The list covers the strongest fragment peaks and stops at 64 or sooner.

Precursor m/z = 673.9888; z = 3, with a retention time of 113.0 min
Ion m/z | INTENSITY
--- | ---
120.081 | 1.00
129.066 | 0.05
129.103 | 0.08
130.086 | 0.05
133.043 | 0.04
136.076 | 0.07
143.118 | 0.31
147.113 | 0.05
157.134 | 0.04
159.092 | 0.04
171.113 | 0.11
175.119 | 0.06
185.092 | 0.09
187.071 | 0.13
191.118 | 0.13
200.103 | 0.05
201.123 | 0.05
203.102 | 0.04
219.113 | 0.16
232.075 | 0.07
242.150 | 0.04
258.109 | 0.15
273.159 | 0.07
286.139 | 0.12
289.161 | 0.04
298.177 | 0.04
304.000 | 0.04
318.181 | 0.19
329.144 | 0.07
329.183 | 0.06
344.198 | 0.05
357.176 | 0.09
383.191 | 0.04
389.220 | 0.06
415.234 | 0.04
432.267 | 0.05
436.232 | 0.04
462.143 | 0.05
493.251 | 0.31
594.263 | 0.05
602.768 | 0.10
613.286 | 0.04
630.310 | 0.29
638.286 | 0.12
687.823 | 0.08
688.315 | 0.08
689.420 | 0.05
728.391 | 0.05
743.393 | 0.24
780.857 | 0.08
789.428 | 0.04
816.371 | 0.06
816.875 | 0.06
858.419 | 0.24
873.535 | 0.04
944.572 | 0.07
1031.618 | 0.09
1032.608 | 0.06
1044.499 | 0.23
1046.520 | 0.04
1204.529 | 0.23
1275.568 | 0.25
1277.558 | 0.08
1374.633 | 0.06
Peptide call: GLFAAGEVAC[Carbamidomethyl]WDLHGFNR, 99%
Calculated monoisotopic mass: 2018.9421 Da
Error: +1.2 ppm
Matched intensity: 79%
Bond coverage: 15 of 17
Protein: Fumarate reductase flavoprotein subunit (frdA, A0AAI8MPC7)
Location: 389-406
Precursor neutral mass: 2018.945 Da
Residues the ladder does not order: G1-L2, G6-E7
Fragment assignments: 120.081 = imm(F), 129.066 = internal-AG, 133.043 = imm(C(cam)), 143.118 = a2, 159.092 = imm(W), 171.113 = b2, 175.119 = y1, 187.071 = internal-GE, 191.118 = internal-FA-CO, 200.103 = internal-AAG, 219.113 = internal-FA, 232.075 = internal-AC[Carbamidomethyl], 258.109 = internal-AGE, 286.139 = internal-GEV, 289.161 = y2, 318.181 = b3, 329.144 = internal-AAGE, 357.176 = internal-AGEV, 389.220 = b4, 436.232 = y3, 462.143 = internal-C[Carbamidomethyl]WD, 493.251 = y4, 602.768 = y9²⁺, 613.286 = y5-NH3, 630.310 = y5, 638.286 = y10²⁺, 687.823 = y11²⁺, 743.393 = y6, 780.857 = y13²⁺, 816.371 = y14²⁺, 816.875 = y14²⁺ iso1, 858.419 = y7, 1044.499 = y8, 1204.529 = y9, 1275.568 = y10, 1277.558 = b12, 1374.633 = y11

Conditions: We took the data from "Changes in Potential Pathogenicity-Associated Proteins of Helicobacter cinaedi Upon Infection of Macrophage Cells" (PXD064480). Sampled organism(s): Helicobacter cinaedi CCUG 18818 = ATCC BAA-847. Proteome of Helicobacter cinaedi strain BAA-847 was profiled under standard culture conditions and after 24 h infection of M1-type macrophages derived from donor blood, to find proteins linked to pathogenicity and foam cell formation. The digestion used trypsin. The mass spectrometer was Q Exactive HF.